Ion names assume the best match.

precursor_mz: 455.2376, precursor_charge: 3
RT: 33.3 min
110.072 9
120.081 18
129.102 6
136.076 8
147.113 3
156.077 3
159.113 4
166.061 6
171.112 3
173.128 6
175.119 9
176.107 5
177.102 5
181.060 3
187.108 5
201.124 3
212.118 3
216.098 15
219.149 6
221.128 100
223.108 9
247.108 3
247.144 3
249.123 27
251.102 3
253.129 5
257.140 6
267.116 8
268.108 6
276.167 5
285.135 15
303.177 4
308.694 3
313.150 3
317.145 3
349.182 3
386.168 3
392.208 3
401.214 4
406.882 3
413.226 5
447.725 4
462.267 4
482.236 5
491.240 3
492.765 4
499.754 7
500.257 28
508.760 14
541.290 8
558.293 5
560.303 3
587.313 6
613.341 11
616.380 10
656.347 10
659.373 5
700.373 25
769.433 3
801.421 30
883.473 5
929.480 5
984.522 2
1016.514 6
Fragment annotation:
H immonium	110.07
F immonium	120.08
VS-28 internal	159.11
SI-28 internal	173.13
y1	175.12
VS internal	187.11
SI internal	201.12
SQ internal	216.10
FV-28 internal	219.15
a2	221.13
FV internal	247.14
b2	249.12
y2	276.17
SQT internal	317.15
y7-18^2	392.21
y7^2	401.21
y3	413.23
y9-18^2	499.75
y4	500.26
y9^2	508.76
y10^2	558.29
y5	613.34
y6	700.37
y7	801.42
y8	929.48
y9	1016.51
Best match: TFVSQTSISHTR (very high)
Molecular formula: C58H94N18O20; Precursor error: +1.3 ppm; Intensity explained: 65%; Protein: glutamine--fructose-6-phosphate transaminase (isomerizing) (A0A0F7SME7); Protein positions: 75-86; Protein's organism: Phaffia rhodozyma

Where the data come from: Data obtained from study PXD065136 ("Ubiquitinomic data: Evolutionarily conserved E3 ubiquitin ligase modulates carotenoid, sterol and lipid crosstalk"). Taxonomy: Phaffia rhodozyma. Sample details: strain: CBS 6938; genotype: wild type; material: cells; time: 12 h culture; extract: K-ε-GG ubiquitin remnant peptide enrichment. Proteins were subjected to digestion with trypsin. Setup: Q Exactive HF-X, HCD.